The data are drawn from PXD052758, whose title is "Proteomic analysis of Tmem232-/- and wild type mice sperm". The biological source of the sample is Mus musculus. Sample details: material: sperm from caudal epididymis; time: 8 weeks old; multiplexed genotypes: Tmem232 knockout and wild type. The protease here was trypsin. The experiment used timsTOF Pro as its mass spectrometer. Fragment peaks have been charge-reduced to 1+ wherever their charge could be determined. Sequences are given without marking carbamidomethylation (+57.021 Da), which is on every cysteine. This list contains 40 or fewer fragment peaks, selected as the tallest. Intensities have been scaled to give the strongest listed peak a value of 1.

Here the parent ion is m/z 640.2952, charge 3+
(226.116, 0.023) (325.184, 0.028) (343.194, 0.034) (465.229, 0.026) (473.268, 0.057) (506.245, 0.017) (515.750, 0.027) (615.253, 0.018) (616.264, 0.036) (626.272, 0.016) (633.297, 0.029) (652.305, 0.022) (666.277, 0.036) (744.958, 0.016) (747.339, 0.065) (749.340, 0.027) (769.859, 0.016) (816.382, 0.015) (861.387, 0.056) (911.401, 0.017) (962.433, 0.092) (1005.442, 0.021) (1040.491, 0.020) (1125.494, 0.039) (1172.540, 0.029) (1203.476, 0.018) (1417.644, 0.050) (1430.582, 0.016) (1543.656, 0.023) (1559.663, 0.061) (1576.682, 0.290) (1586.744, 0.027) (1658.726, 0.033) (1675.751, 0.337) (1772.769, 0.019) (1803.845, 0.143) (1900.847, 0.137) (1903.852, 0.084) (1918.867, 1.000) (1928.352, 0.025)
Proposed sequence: DKVCYKYTNNCPQTK
Chance of being right: 99%
PTMs: only the fixed ones
Elemental formula: C81H127N23O27S2
Monoisotopic mass: 1917.8713 Da
Intensity explained: 79%
Bond coverage: 11 of 14
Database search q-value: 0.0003
Measured neutral mass: 1917.864 Da
Residues whose order the peaks leave open: C4-K6, Q13-T14
Assignments:
226.12	b2-18
325.18	b3-18
343.19	b3
473.27	y4
615.25	internal CYKY
633.30	y5
747.34	y6
861.39	y7
962.43	y8
1040.49	b8-18
1125.49	y9
1172.54	b9
1543.66	b12
1559.66	y12-17
1576.68	y12
1658.73	y13-17
1675.75	y13
1772.77	b14
1803.85	y14
1918.87	p